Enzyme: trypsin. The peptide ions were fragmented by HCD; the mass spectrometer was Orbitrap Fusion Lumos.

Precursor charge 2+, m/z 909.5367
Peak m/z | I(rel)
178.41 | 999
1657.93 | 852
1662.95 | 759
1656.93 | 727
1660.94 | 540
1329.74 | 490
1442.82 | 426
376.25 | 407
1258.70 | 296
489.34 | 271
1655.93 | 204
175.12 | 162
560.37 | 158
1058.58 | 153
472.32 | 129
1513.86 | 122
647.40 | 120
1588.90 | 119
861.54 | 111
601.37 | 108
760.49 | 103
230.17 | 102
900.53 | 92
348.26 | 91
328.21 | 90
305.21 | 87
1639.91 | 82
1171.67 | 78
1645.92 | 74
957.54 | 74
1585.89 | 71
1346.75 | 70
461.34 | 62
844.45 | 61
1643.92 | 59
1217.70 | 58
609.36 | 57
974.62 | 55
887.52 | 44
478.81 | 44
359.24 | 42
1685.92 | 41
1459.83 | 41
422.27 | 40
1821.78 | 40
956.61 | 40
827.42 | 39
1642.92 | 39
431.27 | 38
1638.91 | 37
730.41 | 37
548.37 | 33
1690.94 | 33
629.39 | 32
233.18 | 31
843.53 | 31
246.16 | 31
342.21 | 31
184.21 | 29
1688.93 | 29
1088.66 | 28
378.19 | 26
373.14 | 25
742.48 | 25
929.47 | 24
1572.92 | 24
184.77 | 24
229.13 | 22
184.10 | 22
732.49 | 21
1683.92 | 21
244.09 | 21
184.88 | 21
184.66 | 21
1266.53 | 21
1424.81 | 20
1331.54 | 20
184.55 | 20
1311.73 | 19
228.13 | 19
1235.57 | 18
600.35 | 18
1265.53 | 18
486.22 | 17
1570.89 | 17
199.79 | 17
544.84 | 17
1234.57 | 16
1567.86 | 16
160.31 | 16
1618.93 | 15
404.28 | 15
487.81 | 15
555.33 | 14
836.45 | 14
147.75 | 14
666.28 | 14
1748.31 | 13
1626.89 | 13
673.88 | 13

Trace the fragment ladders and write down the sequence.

The 2+ precursor at m/z 909.5367 corresponds to a neutral mass of 1817.059 Da.

Reading the y ions from the C-terminus, with water plus a proton (19.018) as the start:
y1 175.12: +156.10 = R
y2 246.16: +71.04 = A
y3 359.24: +113.08 = L/I
y4 472.32: +113.08 = L/I
y5 601.37: +129.05 = E
y6 730.41: +129.04 = E
y7 844.45: +114.04 = N
y8 957.54: +113.09 = L/I
y9 1058.58: +101.04 = T
y10 1171.67: +113.09 = L/I
y11 1258.70: +87.03 = S
y12 1329.74: +71.04 = A
y13 1442.82: +113.08 = L/I
From the last y ion up to MH+: 375.25 = A with the terminal +304.21

b ladder (N-terminus first), start = proton (1.007):
b1 376.25: +375.24 = A with the terminal +304.21
b2 489.34: +113.09 = L/I
b3 560.37: +71.03 = A
b4 647.40: +87.03 = S
b5 760.49: +113.09 = L/I
b6 861.54: +101.05 = T
b7 974.62: +113.08 = L/I
b8 1088.66: +114.04 = N
b9 1217.70: +129.04 = E
b10 1346.75: +129.05 = E
b11 1459.83: +113.08 = L/I
b12 1572.92: +113.09 = L/I
Step from the final b ion to the whole peptide (MH+ - H2O): 227.14 = possibly A + R, or L/I + N, or Q + V

The peptide assignment is (tmtpro)-AIASLTLNEEILAR, for which the calculated mass is 1817.058 Da. The ladders do not distinguish L from I.

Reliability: 99%
Fragment ions: 175.12 y1, 228.13 int LN, 229.13 y2-17, 244.09 int NE, 246.16 y2, 305.21 cleaved tag, 342.21 y3-17, 348.26 a1, 359.24 y3, 373.14 int NEE, 376.25 b1, 461.34 a2, 472.32 y4, 486.22 int LNEE, 489.34 b2, 560.37 b3, 601.37 y5, 629.39 b4-18, 647.40 b4, 730.41 y6, 732.49 a5, 742.48 b5-18, 760.49 b5, 827.42 y7-17, 843.53 b6-18, 844.45 y7, 861.54 b6, 900.53 precursor-18^2, 956.61 b7-18, 957.54 y8, 974.62 b7, 1058.58 y9, 1088.66 b8, 1171.67 y10, 1217.70 b9, 1258.70 y11, 1311.73 y12-18, 1329.74 y12, 1346.75 b10, 1424.81 y13-18, 1442.82 y13, 1459.83 b11, 1572.92 b12